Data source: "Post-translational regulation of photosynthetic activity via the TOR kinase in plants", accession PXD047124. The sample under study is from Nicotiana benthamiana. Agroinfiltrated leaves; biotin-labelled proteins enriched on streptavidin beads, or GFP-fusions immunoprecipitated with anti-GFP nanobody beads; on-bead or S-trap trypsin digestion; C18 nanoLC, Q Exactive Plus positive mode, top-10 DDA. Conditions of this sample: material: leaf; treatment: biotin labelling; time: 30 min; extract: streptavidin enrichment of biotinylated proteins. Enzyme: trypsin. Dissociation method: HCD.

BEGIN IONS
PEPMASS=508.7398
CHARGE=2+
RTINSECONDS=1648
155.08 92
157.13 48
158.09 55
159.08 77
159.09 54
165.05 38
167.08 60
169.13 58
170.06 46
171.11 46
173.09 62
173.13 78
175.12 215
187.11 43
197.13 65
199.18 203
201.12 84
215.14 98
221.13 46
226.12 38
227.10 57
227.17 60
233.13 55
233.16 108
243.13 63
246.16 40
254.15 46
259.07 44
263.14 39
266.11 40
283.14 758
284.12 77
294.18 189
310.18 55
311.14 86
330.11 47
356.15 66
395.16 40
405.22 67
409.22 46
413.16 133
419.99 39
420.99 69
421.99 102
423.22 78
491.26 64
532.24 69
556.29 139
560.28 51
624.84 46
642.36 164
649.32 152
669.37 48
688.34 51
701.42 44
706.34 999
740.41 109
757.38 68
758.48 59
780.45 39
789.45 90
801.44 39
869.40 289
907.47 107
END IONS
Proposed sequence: FYGPEEFK [99%]
Monoisotopic mass: 1015.4651 Da
Precursor error: -0.0 ppm
Bonds covered: 5 of 7
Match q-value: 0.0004
Residues whose order the peaks leave open: P4-E5, F7-K8
Fragment assignments: 294.18 (y2); 423.22 (y3); 649.32 (y5); 706.34 (y6); 869.40 (y7); 311.14 (b2); 405.22 (y3-18); 283.14 (a2); 155.08 (int. GP); 227.10 (int. PE); 356.15 (int. PEE); 413.16 (int. GPEE)